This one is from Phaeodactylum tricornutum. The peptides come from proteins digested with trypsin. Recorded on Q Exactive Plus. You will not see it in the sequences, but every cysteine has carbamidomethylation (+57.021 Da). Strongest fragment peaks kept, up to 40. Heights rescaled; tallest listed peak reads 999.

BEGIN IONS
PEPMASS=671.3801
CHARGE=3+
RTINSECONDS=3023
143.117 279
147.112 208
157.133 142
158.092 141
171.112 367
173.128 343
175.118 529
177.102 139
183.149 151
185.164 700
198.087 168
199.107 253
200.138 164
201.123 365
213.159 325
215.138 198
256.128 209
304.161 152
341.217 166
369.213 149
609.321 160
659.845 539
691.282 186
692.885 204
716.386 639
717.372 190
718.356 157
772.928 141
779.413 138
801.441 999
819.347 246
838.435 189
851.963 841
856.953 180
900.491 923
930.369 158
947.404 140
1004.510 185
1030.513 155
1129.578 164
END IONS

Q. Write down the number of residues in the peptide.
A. Peptide length = 18 residues.

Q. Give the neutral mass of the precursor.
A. Applying (m/z − 1.00728) × 3 yields 2011.118 Da.

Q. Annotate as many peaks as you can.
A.
175.118: y1 +R
1004.510: y8
609.321: y10 2+ +GR
659.845: y11 2+ +T
716.386: y12 2+ +I
772.928: y13 2+ +L
801.441: y14 2+ +G
851.963: y15 2+ +T
900.491: y16 2+ +P
213.159: b2 +LV
158.092: y1-NH3
185.164: a2
143.117: int. GL-CO
171.112: int. GL
199.107: int. PT
215.138: int. IT
256.128: int. PTG
369.213: int. PTGL

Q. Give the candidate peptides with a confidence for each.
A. LVPTGLITGRPQQIEFSR (0.99)

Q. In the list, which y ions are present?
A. y1, y8, y10, y11, y12, y13, y14, y15 and y16.

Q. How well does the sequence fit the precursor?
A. Taking 671.3811 as the calculated m/z, the error equals -1.5 ppm.

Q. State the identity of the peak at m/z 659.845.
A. m/z 659.845: y11 2+, the last 11 residues (TGRPQQIEFSR), charge 2+.

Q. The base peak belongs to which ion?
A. m/z 801.441 corresponds to y14 2+, i.e. the last 14 residues (GLITGRPQQIEFSR), charge 2+.